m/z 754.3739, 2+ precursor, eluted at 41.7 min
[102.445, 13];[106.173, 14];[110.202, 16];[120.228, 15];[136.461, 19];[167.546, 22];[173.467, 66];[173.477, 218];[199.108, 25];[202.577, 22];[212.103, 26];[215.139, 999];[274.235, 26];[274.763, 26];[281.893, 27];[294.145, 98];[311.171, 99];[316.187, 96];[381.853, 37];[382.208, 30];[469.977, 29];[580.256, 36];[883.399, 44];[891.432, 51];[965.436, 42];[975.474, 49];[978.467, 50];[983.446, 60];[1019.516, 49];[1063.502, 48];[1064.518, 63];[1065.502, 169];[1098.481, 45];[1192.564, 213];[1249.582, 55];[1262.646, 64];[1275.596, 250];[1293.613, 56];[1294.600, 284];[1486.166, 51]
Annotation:
ion	m/z
y2	215.139
b13-H2O	1275.596
b12	1192.564
b3	311.171
b3-NH3	294.145
y3	316.187
b13	1293.613
b4	382.208
b2	212.103
TP internal	199.108
Interpretation: NPVASLGHSEAETPV (strong, 90%)
Monoisotopic mass: 1506.7314 Da | Mass error: +1.2 ppm | Bonds covered: 5 of 14 | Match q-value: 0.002 | Protein match: Sodium/myo-inositol cotransporter (SLC5A3, P53794) | Species: Homo sapiens | Neutral mass: 1506.733 Da | Residues whose order the peaks leave open: N1-P2, S5-E12, P14-V15

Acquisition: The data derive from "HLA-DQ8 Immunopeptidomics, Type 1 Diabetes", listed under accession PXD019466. The sample was taken from Homo sapiens. The sample: material: B lymphoblastoid cells (EBV-transformed), HLA-DQ8 immunopurified peptides; extract: anti-HLA-DQ immunoaffinity, acid elution. The peptides were not produced by a protease digestion step. Measurements were performed with Orbitrap Fusion as the instrument.